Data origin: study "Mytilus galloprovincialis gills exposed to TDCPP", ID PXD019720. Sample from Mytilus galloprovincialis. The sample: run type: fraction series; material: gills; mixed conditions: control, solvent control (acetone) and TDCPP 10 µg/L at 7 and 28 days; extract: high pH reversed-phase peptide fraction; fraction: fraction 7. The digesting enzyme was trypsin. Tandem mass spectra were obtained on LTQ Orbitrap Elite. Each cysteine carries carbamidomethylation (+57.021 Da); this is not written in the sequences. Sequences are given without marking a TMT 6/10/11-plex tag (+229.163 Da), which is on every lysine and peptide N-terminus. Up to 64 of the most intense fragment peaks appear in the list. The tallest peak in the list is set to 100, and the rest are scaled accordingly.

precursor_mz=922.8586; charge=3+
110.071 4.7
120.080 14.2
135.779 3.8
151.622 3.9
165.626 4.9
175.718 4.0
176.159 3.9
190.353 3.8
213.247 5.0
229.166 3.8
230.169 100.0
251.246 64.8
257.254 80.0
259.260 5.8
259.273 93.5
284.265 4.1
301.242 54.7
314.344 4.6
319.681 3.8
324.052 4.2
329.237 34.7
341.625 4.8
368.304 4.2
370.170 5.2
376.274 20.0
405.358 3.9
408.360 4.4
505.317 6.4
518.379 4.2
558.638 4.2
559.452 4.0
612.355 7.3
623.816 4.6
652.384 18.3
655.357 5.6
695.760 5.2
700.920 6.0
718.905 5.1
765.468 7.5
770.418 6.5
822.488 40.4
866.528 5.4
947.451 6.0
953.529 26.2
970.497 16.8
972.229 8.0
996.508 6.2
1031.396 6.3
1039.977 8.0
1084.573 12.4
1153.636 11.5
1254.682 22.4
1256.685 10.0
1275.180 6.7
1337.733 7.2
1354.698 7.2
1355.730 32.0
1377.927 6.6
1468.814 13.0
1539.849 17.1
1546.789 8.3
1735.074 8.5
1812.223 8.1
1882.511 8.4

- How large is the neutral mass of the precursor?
  With 1.00728 as the proton mass, (m/z − 1.00728) × 3 = 2765.554 Da.

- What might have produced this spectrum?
  VPADEKEALTTSLMGLFEK
Chance of being right: 99%

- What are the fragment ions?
  m/z 376.274: y1
m/z 505.317: y2
m/z 652.384: y3
m/z 765.468: y4
m/z 822.488: y5
m/z 953.529: y6
m/z 1153.636: y8
m/z 1254.682: y9
m/z 1355.730: y10
m/z 1468.814: y11
m/z 1539.849: y12
m/z 329.237: b1
m/z 612.355: b4
m/z 1337.733: y10-H2O
m/z 301.242: a1
m/z 770.418: int(PADEK)
m/z 120.080: imm. F
m/z 230.169: tag ion

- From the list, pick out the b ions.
  b1 and b4.

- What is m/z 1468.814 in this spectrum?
  m/z 1468.814 represents y11, namely the last 11 residues (LTTSLMGLFEK), charge 1+.

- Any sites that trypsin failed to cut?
  1 skipped, after K6.